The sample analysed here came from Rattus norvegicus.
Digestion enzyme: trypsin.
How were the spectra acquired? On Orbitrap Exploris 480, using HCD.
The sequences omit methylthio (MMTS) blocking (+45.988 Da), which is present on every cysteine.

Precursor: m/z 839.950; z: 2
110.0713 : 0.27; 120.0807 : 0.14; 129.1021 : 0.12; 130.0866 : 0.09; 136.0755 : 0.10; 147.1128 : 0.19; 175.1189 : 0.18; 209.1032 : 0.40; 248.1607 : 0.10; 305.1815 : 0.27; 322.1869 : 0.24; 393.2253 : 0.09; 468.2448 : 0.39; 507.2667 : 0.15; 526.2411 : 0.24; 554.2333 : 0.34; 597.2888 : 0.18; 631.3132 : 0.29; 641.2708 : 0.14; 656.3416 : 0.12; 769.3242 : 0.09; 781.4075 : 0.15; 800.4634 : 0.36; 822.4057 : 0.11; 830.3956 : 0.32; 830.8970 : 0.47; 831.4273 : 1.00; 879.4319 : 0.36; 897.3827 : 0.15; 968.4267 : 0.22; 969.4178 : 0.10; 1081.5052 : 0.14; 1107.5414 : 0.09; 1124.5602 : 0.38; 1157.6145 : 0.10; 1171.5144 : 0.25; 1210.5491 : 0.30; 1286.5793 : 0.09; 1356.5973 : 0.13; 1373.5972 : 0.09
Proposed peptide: RVHEEIDEVIGQVR
How sure: good, 90%
Chemical formula: C71H119N23O24
Cleavages seen: 4 of 13
Measured neutral mass: 1677.885 Da
Order not fixed by the main ion series: R1-E4, E5-D7, E8-V9, I10-V13
Identified fragments: imm(H) (110.07) | y1 (175.12) | y7 (800.46) | p-NH3^2+ (831.43) | b7 (879.43) | b9 (1107.54) | y10 (1157.61)